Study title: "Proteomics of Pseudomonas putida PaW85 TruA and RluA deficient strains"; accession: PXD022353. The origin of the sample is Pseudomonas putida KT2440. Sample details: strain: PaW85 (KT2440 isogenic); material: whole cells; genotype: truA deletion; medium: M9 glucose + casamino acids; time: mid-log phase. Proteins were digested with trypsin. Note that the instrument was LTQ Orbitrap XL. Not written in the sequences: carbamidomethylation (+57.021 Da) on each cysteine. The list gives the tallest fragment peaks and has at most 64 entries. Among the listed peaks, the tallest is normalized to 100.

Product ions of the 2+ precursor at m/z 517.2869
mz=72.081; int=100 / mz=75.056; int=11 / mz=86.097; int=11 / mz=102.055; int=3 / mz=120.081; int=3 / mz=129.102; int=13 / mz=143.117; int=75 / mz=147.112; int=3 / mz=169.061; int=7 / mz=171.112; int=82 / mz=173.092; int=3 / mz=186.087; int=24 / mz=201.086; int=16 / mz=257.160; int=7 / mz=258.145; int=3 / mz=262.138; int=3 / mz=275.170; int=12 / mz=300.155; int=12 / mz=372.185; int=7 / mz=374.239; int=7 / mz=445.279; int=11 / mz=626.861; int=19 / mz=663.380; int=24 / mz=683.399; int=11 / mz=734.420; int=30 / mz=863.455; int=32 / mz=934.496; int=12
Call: VAEAFAAVQK
Confidence in the match: secure, 99%
Modifications: none
Elemental formula: C47H76N12O14
Calculated monoisotopic mass: 1032.5604 Da
Bonds covered: 8 of 9
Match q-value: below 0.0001
Source protein: Aminotransferase (amaC, Q88GX7)
Taxon: Pseudomonas putida
Measured neutral mass: 1032.559 Da
Labelled peaks: immonium V 72.081 | immonium E 102.055 | immonium F 120.081 | y1-H2O 129.102 | a2 143.117 | y1 147.112 | b2 171.112 | internal AE-CO 173.092 | internal AE 201.086 | y2-H2O 257.160 | y2-NH3 258.145 | y2 275.170 | b3 300.155 | y3 374.239 | y4 445.279 | y6 663.380 | y7 734.420 | y8 863.455 | y9 934.496